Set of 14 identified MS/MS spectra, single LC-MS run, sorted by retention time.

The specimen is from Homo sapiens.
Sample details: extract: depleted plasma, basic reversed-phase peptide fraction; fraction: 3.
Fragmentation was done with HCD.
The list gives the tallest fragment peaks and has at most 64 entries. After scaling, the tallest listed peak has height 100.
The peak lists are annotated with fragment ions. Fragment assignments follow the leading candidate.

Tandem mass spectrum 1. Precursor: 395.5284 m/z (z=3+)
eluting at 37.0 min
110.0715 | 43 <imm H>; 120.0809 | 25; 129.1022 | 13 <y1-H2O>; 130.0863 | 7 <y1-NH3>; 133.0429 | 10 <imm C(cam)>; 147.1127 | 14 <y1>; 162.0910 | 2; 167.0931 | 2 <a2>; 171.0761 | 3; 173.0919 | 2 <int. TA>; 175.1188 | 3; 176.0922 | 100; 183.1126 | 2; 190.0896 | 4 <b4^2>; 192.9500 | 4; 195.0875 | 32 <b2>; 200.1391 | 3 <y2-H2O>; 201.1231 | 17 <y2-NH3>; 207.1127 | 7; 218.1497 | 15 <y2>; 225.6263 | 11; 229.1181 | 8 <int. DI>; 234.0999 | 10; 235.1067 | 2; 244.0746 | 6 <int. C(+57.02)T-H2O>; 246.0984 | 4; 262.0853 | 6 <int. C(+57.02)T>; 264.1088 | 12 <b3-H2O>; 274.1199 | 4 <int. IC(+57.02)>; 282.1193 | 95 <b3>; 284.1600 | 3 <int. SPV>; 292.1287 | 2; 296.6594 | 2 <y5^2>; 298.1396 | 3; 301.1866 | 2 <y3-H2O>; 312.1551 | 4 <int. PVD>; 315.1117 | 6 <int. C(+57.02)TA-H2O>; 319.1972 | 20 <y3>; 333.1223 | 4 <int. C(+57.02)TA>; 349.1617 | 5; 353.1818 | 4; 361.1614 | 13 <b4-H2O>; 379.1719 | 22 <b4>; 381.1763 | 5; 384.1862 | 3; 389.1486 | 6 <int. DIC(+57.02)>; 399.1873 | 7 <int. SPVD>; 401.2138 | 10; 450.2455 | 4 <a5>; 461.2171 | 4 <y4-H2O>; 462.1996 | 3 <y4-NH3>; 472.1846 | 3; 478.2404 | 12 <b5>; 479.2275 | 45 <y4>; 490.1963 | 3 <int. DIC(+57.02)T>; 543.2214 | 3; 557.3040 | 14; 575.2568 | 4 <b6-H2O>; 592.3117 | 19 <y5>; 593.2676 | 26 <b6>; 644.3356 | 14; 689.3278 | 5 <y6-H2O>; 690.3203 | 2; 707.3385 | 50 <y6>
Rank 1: HGSPVDIC(+57.02)TAK
Confidence in the match: firm, 99%
Alternative assignments: none
Molecular formula: C49H81N15O17S
Bonds covered: 9 of 10
From protein: Antithrombin-III (SERPINC1, P01008)
Measured neutral mass: 1183.563 Da

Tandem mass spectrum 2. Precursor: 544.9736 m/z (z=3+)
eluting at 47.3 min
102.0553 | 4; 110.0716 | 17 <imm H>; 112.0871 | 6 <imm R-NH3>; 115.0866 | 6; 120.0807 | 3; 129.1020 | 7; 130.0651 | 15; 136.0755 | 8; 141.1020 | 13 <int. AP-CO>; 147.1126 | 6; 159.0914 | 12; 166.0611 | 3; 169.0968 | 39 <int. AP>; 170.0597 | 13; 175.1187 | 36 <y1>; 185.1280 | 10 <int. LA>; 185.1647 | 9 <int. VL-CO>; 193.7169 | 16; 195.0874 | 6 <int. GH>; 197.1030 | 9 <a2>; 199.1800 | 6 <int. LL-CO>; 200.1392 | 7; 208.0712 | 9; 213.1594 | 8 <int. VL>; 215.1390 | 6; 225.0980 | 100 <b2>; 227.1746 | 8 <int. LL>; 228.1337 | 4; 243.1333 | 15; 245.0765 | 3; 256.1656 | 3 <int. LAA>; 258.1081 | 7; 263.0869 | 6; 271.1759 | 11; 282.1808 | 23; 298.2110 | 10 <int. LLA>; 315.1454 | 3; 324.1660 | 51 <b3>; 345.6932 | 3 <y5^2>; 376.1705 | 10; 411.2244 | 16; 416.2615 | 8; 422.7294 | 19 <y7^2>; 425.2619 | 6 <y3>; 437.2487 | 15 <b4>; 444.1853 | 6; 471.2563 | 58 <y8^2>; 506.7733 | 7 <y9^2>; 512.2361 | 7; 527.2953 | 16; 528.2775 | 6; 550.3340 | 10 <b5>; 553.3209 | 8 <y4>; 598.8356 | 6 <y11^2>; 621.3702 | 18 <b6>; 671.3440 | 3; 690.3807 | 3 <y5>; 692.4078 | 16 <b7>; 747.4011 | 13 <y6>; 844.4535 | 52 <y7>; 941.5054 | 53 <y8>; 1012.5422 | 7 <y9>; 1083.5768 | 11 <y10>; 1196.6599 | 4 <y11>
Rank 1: SHVLLAAPPGHQLHR
Confidence in the match: firm, 99%
Alternative assignments: none
Molecular formula: C73H117N25O18
Bonds covered: 12 of 14
From protein: Alpha-2-HS-glycoprotein (AHSG, P02765)
Measured neutral mass: 1631.899 Da

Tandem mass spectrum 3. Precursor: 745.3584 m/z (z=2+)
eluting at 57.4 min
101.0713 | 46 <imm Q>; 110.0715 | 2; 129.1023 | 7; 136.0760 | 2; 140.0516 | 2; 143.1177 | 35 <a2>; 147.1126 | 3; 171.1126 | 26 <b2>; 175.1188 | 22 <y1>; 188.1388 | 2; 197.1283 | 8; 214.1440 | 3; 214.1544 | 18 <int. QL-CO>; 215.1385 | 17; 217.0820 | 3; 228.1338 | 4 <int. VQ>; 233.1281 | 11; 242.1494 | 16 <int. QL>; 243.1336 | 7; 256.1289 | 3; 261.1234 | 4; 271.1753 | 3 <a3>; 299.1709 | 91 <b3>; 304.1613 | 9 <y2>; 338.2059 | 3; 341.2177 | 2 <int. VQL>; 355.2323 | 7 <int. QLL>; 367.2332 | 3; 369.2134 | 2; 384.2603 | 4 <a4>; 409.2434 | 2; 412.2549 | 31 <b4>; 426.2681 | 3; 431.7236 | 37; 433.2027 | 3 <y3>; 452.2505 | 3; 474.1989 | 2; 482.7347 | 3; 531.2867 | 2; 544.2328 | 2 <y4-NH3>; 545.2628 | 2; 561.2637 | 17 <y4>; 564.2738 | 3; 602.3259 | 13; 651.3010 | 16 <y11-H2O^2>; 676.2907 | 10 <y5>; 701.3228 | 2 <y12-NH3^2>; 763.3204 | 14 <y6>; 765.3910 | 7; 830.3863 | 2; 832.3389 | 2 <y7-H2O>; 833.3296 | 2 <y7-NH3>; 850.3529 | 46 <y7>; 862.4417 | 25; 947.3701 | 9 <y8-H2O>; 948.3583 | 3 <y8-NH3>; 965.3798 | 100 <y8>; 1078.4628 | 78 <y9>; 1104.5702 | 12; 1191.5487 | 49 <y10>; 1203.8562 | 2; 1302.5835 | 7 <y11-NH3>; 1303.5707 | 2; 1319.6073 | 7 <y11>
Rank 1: AVQLLDSSN(+0.98)QEER
Confidence in the match: firm, 98%
Alternative assignments: none
Molecular formula: C60H100N18O26
Bonds covered: 11 of 12
From protein: Inter-alpha-trypsin inhibitor heavy chain H4 (ITIH4, Q14624)
Measured neutral mass: 1488.702 Da

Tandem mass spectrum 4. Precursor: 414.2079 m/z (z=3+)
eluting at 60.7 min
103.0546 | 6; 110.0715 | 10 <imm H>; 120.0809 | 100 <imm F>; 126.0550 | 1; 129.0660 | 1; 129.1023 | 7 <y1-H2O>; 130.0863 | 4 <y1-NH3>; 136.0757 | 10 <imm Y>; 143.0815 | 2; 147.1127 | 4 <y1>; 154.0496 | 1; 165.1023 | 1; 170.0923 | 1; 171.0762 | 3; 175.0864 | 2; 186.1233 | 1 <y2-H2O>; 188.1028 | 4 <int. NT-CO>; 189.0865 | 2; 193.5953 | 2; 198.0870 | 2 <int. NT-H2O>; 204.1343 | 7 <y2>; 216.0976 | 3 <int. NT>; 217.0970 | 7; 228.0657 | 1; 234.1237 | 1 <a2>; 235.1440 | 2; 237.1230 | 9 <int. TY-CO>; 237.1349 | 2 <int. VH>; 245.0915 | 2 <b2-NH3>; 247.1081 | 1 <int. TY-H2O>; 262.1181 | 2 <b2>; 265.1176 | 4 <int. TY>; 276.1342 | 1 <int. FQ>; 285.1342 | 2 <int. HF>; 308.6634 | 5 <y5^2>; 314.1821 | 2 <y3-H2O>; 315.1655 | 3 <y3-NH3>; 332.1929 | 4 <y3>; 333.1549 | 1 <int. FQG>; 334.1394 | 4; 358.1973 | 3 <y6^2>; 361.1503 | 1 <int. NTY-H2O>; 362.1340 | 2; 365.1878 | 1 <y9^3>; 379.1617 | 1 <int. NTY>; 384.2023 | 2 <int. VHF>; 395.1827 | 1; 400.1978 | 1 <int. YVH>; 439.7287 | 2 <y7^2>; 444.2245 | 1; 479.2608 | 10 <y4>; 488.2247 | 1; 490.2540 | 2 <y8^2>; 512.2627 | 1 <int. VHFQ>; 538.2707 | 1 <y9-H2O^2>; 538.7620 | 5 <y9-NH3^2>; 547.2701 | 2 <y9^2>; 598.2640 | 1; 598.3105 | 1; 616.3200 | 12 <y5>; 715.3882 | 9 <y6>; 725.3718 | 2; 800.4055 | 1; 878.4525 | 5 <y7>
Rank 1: FNTYVHFQGK
Confidence in the match: firm, 99%
Alternative assignments: none
Molecular formula: C59H81N15O15
Bonds covered: 9 of 9
From protein: Angiotensinogen (AGT, P01019)
Measured neutral mass: 1239.602 Da

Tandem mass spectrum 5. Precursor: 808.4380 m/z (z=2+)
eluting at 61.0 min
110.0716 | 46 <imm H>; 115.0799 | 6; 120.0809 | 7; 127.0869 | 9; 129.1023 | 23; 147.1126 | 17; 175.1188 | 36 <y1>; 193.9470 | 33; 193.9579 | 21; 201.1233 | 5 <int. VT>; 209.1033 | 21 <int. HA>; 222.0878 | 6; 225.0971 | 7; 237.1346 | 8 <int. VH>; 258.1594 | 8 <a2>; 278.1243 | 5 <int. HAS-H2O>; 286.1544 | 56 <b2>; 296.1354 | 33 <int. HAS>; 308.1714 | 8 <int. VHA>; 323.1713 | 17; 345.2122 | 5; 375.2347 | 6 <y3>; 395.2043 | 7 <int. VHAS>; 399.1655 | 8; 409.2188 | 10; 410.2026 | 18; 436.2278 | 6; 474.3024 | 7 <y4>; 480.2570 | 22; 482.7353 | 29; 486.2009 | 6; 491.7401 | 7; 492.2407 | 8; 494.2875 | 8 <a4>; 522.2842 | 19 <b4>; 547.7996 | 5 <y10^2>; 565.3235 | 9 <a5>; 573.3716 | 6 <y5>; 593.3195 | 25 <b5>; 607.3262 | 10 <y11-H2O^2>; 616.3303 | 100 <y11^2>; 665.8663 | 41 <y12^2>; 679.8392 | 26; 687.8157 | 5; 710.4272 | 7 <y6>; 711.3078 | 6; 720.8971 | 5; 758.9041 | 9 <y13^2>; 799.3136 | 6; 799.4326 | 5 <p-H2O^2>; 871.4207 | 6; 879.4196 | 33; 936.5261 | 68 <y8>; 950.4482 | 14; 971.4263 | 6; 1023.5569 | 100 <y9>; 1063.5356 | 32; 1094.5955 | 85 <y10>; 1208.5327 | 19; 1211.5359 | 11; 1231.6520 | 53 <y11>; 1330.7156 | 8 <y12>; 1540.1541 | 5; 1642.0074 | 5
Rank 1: VWVHASPEHVVVTR
Confidence in the match: firm, 99%
Alternative assignments: none
Molecular formula: C74H114N22O19
Bonds covered: 11 of 13
From protein: Inter-alpha-trypsin inhibitor heavy chain H4 (ITIH4, Q14624)
Measured neutral mass: 1614.861 Da

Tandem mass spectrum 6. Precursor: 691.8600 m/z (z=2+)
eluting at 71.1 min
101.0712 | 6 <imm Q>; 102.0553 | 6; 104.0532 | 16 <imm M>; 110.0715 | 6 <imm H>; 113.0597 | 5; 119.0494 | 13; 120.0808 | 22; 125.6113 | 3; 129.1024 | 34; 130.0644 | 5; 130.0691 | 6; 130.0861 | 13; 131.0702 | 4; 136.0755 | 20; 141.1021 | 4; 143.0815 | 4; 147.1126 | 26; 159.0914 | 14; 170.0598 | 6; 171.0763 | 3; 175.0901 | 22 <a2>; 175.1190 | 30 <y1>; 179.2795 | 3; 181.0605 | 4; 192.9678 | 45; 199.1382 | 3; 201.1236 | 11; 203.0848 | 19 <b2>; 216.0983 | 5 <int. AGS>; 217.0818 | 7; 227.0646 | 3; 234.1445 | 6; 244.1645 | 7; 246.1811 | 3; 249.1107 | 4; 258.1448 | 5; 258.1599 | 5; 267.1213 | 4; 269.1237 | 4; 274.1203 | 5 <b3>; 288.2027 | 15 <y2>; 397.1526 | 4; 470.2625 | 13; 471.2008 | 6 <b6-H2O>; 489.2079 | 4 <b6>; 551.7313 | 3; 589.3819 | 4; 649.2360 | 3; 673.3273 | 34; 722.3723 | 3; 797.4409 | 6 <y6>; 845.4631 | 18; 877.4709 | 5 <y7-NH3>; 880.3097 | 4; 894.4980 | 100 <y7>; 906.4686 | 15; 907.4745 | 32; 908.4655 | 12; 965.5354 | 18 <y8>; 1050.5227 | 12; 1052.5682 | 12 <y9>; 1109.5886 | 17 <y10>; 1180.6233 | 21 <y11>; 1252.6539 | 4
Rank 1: MAAGSAPMQLHLR
Confidence in the match: good, 90%
Alternative assignments: none
Molecular formula: C58H99N19O16S2
Bonds covered: 8 of 12
From protein: Apolipoprotein M (APOM, O95445)
Measured neutral mass: 1381.705 Da

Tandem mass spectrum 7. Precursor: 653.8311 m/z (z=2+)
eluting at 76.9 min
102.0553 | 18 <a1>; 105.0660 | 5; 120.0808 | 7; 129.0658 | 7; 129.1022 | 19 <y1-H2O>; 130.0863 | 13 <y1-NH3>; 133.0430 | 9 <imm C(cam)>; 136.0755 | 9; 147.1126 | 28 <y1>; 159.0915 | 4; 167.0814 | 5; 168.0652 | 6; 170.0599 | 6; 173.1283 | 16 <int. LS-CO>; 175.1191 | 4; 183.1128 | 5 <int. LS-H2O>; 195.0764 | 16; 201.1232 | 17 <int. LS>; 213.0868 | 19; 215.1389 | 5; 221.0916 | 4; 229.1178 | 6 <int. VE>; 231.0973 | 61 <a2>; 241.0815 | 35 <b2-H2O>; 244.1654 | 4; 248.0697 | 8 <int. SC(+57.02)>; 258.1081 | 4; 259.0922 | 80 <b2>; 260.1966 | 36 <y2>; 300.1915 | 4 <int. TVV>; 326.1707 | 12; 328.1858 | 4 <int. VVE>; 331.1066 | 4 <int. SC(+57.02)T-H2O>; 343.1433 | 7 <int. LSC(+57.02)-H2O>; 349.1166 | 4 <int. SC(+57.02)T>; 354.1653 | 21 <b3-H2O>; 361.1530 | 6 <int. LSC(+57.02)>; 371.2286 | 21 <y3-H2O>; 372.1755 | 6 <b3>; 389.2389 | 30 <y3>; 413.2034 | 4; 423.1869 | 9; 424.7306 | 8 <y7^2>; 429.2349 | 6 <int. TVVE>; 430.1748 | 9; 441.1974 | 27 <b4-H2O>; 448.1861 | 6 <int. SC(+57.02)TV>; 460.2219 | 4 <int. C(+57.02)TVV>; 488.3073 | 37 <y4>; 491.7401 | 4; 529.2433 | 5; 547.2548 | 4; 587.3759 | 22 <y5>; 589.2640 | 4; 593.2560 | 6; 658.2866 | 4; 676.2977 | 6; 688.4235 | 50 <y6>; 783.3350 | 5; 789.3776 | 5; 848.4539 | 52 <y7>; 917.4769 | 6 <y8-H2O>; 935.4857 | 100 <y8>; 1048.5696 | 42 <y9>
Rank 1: EELSC(+57.02)TVVELK
Confidence in the match: firm, 99%
Alternative assignments: none
Molecular formula: C55H95N13O21S
Bonds covered: 9 of 10
From protein: Alpha-1-antichymotrypsin (SERPINA3, P01011)
Measured neutral mass: 1305.648 Da

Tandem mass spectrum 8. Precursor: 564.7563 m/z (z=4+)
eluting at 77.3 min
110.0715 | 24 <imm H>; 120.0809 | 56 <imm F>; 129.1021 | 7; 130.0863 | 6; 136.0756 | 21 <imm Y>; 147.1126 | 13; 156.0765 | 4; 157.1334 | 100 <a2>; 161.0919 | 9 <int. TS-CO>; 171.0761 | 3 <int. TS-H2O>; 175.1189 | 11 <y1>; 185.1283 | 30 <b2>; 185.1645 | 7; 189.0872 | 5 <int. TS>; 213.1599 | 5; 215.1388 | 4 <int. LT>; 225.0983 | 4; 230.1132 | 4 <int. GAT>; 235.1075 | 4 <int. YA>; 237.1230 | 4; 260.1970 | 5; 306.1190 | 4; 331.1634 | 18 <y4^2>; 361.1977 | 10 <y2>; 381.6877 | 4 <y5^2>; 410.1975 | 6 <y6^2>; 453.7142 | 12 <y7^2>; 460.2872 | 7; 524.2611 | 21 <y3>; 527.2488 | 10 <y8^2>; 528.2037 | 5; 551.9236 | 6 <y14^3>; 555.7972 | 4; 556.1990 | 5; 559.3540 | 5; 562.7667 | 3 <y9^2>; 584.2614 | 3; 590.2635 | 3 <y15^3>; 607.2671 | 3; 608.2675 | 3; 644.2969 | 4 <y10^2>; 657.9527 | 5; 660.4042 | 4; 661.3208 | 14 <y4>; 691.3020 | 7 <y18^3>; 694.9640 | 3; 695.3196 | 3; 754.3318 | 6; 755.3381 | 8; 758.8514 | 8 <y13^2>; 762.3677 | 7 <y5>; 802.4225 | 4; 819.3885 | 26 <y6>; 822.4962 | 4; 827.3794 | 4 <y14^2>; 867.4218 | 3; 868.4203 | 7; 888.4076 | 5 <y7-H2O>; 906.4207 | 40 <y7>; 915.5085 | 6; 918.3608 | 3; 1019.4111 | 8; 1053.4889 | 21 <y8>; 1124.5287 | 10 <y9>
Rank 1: ALTSDN(+0.98)HGATYAFSGTHYWR
Confidence in the match: good, 95%
Alternative assignments: none
Molecular formula: C101H138N28O32
Bonds covered: 14 of 19
From protein: Hemopexin (HPX, P02790)
Measured neutral mass: 2254.996 Da

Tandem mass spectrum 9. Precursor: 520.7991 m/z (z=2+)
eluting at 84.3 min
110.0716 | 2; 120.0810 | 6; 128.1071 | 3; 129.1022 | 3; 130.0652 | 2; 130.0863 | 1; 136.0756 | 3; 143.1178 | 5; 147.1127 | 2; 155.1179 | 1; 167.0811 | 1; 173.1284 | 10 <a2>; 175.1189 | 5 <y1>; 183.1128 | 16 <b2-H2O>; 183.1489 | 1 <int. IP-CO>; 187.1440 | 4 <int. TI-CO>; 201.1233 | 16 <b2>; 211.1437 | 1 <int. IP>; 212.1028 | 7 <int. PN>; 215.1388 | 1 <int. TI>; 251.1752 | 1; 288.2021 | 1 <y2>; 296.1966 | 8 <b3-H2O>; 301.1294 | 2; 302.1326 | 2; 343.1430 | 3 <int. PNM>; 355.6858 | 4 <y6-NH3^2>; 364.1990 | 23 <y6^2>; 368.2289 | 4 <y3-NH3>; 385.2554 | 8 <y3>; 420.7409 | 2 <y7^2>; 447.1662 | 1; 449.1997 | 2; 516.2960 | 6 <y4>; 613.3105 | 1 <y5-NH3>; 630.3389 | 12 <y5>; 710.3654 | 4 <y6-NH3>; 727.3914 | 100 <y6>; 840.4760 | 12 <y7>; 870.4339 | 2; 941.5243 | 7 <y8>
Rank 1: VTIPNMPIR
Confidence in the match: firm, 99%
Alternative assignments: none
Molecular formula: C46H81N13O12S
Bonds covered: 8 of 8
From protein: Adiponectin (ADIPOQ, Q15848)
Measured neutral mass: 1039.584 Da

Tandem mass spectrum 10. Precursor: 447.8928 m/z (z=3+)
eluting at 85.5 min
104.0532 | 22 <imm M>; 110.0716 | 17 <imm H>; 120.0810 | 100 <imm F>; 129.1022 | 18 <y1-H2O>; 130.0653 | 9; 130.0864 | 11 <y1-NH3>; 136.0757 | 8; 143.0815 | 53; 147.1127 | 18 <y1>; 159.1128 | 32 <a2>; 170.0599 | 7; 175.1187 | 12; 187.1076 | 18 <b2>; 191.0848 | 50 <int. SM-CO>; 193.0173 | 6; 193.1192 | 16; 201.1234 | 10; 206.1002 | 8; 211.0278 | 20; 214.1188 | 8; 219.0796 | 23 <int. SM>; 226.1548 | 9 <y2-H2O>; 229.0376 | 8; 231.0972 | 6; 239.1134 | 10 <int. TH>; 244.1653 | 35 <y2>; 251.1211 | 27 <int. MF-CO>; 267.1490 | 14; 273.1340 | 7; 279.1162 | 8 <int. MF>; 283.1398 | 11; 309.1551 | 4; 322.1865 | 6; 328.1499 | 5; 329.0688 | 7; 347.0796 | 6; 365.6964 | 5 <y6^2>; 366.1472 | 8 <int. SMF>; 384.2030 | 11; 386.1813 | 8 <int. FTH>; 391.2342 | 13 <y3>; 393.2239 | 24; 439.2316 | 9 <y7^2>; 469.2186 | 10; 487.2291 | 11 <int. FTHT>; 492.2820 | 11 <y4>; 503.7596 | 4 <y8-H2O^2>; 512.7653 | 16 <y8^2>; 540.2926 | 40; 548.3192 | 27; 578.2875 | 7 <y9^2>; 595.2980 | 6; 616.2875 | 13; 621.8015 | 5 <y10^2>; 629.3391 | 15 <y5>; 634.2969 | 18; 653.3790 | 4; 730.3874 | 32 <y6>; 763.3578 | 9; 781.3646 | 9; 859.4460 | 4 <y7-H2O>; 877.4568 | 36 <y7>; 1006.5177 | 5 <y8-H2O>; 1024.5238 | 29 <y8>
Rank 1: VSMFFTHTFPK
Confidence in the match: firm, 99%
Alternative assignments: none
Molecular formula: C65H92N14O15S
Bonds covered: 10 of 10
From protein: Histidine-rich glycoprotein (HRG, P04196)
Measured neutral mass: 1340.657 Da

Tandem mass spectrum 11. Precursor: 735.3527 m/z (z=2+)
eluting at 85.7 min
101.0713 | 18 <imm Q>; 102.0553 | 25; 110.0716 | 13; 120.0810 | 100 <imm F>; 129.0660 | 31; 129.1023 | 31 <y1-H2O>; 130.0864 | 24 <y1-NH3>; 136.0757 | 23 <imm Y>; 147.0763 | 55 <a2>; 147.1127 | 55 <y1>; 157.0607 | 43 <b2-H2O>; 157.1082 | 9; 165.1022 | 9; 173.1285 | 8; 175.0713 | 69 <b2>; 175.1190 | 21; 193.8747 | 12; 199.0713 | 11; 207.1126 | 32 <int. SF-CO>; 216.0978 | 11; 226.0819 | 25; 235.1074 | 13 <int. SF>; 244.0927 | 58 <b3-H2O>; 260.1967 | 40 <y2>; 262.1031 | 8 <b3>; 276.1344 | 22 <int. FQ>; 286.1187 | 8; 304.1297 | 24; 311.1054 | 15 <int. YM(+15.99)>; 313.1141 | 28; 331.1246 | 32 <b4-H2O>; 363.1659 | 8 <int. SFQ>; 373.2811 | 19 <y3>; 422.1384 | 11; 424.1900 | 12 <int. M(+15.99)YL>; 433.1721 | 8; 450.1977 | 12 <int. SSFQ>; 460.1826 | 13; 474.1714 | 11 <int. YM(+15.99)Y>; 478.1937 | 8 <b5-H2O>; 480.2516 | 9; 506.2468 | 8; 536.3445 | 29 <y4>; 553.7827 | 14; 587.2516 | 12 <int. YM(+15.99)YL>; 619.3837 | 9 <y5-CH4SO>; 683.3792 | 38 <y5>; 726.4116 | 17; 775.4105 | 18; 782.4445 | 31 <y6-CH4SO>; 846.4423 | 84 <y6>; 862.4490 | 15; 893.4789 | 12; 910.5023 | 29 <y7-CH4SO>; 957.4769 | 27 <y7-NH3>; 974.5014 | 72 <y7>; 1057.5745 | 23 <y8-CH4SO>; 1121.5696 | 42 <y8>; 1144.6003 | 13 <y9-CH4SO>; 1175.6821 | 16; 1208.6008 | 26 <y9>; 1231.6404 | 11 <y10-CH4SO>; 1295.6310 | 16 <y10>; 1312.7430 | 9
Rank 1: SSSSFQYM(+15.99)YLLK
Confidence in the match: firm, 99%
Alternative assignments: none
Molecular formula: C67H100N14O21S
Bonds covered: 10 of 11
From protein: Fibrinogen beta chain (FGB, P02675)
Measured neutral mass: 1468.691 Da

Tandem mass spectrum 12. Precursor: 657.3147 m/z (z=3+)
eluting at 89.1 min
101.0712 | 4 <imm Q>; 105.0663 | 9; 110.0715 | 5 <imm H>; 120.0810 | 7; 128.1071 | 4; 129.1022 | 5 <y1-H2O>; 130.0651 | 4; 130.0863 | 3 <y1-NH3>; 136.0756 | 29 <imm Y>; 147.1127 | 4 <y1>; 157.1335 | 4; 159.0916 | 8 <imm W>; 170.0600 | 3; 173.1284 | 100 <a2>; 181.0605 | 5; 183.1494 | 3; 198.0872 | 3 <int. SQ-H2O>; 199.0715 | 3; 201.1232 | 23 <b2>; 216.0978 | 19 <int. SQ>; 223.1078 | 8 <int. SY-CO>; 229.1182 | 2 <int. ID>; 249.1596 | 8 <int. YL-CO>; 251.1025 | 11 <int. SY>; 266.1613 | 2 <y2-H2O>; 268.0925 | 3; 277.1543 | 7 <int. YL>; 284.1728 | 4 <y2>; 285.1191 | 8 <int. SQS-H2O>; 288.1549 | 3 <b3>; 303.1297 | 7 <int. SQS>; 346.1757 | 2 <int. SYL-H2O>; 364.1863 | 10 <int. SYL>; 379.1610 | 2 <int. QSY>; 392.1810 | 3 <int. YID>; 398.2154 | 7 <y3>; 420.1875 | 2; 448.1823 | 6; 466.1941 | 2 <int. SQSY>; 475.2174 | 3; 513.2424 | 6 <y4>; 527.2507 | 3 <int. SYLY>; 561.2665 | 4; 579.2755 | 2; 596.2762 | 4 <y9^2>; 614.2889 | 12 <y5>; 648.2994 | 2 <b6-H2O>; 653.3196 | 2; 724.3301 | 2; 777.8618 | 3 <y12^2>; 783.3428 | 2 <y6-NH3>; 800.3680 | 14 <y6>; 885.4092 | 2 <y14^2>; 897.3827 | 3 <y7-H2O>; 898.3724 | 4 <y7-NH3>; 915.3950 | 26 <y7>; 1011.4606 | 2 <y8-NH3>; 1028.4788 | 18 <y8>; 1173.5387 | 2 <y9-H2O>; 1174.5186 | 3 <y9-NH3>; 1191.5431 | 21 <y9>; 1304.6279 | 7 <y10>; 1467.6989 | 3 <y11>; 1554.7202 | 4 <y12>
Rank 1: SLSQSYLYIDWTDNHK
Confidence in the match: firm, 99%
Alternative assignments: none
Molecular formula: C89H128N22O29
Bonds covered: 14 of 15
From protein: Complement C5 (C5, P01031)
Measured neutral mass: 1968.922 Da

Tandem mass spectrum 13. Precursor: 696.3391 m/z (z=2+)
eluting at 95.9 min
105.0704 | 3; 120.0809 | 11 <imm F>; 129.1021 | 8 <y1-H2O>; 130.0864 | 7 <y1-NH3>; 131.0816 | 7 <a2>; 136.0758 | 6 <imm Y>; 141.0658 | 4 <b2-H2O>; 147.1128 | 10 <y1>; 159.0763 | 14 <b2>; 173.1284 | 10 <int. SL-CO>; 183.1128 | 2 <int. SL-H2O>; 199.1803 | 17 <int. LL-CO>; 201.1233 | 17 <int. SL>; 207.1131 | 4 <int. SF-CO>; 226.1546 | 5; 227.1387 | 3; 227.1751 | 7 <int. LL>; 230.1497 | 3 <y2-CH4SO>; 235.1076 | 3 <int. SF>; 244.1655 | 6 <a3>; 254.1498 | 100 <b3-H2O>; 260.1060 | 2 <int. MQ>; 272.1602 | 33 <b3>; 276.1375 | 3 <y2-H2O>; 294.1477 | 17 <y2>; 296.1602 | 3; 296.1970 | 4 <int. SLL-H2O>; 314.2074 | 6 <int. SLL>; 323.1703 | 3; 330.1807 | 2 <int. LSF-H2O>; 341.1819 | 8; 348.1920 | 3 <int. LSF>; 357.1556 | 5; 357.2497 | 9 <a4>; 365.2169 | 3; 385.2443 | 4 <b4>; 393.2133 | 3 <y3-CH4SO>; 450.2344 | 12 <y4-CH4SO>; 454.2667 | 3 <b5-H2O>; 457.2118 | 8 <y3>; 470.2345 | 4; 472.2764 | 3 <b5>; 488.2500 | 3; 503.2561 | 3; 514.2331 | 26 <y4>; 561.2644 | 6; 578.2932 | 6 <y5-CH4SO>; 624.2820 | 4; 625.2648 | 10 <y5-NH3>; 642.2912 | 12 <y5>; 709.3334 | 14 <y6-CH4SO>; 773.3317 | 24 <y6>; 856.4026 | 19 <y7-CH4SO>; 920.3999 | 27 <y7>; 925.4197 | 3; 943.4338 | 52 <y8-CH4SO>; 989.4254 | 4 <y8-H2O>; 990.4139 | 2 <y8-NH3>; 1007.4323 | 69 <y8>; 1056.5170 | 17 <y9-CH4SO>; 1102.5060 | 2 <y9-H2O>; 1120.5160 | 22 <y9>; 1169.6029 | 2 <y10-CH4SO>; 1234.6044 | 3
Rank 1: ASLLSFMQGYM(+15.99)K
Confidence in the match: firm, 99%
Alternative assignments: none
Molecular formula: C62H98N14O18S2
Bonds covered: 10 of 11
From protein: Apolipoprotein C-III (APOC3, P02656)
Measured neutral mass: 1390.664 Da

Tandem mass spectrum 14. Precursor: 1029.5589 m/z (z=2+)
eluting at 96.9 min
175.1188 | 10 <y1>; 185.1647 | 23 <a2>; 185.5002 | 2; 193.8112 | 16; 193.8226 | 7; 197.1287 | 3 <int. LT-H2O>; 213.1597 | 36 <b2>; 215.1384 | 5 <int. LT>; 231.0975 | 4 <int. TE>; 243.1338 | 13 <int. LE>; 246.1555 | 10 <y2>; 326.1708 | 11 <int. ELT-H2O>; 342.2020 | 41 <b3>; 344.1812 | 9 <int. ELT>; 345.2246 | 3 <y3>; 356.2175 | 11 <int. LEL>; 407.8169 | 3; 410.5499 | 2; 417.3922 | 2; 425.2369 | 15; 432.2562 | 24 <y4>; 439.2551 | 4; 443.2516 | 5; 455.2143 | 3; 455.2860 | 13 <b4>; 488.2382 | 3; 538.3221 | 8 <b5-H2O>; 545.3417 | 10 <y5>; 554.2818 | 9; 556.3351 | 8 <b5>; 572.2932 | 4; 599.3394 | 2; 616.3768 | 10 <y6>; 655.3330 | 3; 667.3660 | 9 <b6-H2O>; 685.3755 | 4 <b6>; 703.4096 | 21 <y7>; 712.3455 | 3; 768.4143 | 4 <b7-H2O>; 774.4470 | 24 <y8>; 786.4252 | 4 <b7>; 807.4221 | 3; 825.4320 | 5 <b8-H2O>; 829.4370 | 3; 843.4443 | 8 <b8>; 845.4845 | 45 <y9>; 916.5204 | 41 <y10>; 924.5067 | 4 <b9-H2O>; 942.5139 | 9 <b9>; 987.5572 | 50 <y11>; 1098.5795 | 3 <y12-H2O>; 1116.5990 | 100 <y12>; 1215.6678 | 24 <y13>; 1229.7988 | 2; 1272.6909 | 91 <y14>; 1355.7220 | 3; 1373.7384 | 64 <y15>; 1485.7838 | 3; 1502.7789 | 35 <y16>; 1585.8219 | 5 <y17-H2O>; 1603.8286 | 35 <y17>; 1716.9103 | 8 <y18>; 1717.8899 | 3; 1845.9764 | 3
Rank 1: VLELTETGVEAAAASAISVAR
Confidence in the match: firm, 99%
Alternative assignments: none
Molecular formula: C88H152N24O32
Bonds covered: 19 of 20
From protein: Plasma protease C1 inhibitor (SERPING1, P05155)
Measured neutral mass: 2057.103 Da